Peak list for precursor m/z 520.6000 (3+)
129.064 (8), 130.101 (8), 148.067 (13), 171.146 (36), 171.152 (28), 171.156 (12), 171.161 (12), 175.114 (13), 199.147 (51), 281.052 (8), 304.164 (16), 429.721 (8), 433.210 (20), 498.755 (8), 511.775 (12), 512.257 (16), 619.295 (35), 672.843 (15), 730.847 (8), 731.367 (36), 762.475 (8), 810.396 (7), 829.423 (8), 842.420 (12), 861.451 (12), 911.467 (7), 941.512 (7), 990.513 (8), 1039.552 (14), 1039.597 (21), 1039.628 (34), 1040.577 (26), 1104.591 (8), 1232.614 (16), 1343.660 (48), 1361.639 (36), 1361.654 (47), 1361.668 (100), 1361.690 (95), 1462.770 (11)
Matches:
* VVEQDKELSVEER [0.90]
Modified residues: none; Chemical formula: C65H110N18O26; Explained intensity: 32%; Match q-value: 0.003; Precursor neutral mass: 1558.778 Da
Peak assignments: y2 (304.164) | y3 (433.210) | y5 (619.295) | y7 (861.451) | y10 (1232.614) | y11 (1361.654) | b2 (199.147) | b8 (941.512) | y11-H2O (1343.660) | b7-H2O (810.396) | a2 (171.152)

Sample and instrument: Origin (species): Opisthorchis viverrini. Experimental condition: material: 120k extracellular vesicles from adult worm excretory/secretory products; medium: RPMI 1640 with 1% glucose; extract: surface peptides (trypsin shaving). The protease used was trypsin. Instrument: TripleTOF 6600.